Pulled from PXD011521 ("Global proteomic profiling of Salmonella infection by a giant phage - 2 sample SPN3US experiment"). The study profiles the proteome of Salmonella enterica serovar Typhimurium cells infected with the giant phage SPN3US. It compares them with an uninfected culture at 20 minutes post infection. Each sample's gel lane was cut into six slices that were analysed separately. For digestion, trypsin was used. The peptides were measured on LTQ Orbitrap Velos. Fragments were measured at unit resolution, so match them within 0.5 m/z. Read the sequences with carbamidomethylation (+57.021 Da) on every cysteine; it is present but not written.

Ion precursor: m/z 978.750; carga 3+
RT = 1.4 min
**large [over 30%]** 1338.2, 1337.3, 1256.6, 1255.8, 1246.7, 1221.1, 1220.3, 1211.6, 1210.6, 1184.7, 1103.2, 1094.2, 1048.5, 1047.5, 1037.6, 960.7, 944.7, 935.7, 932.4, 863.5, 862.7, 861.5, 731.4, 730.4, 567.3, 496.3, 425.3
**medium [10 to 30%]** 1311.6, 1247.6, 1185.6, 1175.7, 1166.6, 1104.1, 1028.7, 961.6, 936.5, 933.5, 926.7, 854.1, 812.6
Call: DAYSFHTSQESLQETYDAMYAAYSR (0.99)
Matched intensity: 75%
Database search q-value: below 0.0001
Order taken from the database: D1-E10, S11-E14, S24-R25
Assigned peaks: y3 at 425.3, y4 at 496.3, y5 at 567.3, y6 at 730.4, y6+i at 731.4, b14^2 at 812.6, b15-H2O^2 at 854.1, y7 at 861.5, y8 at 932.4, y8+i at 933.5, b16^2 at 944.7, b18-H2O^2 at 1028.7, b18^2 at 1037.6, y9 at 1047.5, y9+i at 1048.5, b19-H2O^2 at 1094.2, b19^2 at 1103.2, b10 at 1166.6, b20-H2O^2 at 1175.7, b20^2 at 1184.7, y10 at 1210.6, y10+i at 1211.6, b21^2 at 1220.3, b22-H2O^2 at 1246.7, b22^2 at 1255.8, y11 at 1311.6, b23^2 at 1337.3